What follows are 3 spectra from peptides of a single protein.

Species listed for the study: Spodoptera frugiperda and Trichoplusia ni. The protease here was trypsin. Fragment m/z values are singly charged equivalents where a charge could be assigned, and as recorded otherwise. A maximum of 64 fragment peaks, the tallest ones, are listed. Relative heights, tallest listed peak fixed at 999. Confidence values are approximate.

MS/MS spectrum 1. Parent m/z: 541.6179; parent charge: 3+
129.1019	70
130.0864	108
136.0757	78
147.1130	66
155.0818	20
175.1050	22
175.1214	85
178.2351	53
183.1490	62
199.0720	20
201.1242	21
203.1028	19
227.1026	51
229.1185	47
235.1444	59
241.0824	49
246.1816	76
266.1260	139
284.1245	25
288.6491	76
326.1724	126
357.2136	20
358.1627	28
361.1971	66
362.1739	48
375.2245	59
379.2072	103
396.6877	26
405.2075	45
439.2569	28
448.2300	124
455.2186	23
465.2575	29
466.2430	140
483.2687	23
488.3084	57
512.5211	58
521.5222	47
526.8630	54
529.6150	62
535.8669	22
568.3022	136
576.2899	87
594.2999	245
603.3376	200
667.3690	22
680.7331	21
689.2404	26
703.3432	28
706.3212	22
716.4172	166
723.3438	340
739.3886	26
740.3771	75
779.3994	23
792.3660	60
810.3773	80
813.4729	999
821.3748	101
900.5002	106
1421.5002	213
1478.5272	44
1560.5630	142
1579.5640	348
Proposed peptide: HQLSQESPIDIEVK 99%
Assigned peaks: 129.1019 (y1-H2O), 130.0864 (y1-NH3), 147.1130 (y1), 201.1242 (int LS), 229.1185 (int ID), 246.1816 (y2), 266.1260 (b2), 288.6491 (b5-H2O²⁺), 326.1724 (int PID), 357.2136 (y3-H2O), 358.1627 (int DIE), 361.1971 (b3-H2O), 362.1739 (b6²⁺), 375.2245 (y3), 379.2072 (b3), 396.6877 (b7-H2O²⁺), 439.2569 (int PIDI), 448.2300 (b4-H2O), 466.2430 (b4), 488.3084 (y4), 568.3022 (int PIDIE), 576.2899 (b5-H2O), 594.2999 (b5), 603.3376 (y5), 667.3690 (int PIDIEV), 706.3212 (b6-NH3), 716.4172 (y6), 723.3438 (b6), 792.3660 (b7-H2O), 810.3773 (b7), 813.4729 (y7), 900.5002 (y8)

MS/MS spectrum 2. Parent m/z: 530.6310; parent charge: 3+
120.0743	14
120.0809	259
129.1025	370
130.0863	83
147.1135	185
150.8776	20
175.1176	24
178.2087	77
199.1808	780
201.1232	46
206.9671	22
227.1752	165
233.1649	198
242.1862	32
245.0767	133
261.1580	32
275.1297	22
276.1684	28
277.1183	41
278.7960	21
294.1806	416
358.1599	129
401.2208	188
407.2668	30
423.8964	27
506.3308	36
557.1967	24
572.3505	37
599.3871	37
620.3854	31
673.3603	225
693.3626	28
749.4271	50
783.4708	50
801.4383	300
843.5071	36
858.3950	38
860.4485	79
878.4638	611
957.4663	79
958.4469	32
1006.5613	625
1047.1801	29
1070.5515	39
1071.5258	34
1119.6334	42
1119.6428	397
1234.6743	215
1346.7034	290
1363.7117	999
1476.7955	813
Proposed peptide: IIEDLKEENVLFK 99%
Assigned peaks: 120.0809 (immonium F), 129.1025 (y1-H2O), 130.0863 (y1-NH3), 147.1135 (y1), 199.1808 (a2), 227.1752 (b2), 233.1649 (int LF-CO), 242.1862 (int LK), 245.0767 (int ED), 261.1580 (int LF), 294.1806 (y2), 358.1599 (int IED), 407.2668 (y3), 506.3308 (y4), 620.3854 (y5), 673.3603 (y11-H2O²⁺), 749.4271 (y6), 860.4485 (y7-H2O), 878.4638 (y7), 1006.5613 (y8), 1119.6428 (y9), 1234.6743 (y10), 1346.7034 (y11-NH3), 1363.7117 (y11), 1476.7955 (y12)

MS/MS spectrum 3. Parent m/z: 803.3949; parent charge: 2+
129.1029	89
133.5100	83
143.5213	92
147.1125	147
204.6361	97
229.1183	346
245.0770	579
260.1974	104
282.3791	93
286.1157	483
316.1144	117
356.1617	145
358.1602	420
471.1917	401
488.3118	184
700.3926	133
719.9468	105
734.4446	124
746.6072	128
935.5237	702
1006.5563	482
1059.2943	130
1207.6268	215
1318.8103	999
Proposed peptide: [-17.0265]-QMLDEANSFVEVIK 99%
Assigned peaks: 129.1029 (y1-H2O), 147.1125 (y1), 260.1974 (y2), 316.1144 (int DEA), 356.1617 (b3), 358.1602 (int LDE), 471.1917 (b4), 488.3118 (y4), 734.4446 (y6), 935.5237 (y8), 1006.5563 (y9)

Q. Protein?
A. Geminin (LOC113498846, A0A7E5W2R0, Trichoplusia ni).

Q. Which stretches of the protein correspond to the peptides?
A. HQLSQESPIDIEVK (39-52), IIEDLKEENVLFK (109-121), QMLDEANSFVEVIK (122-135).

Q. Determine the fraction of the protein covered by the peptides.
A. The protein has 174 residues and they cover 41 of them (24%).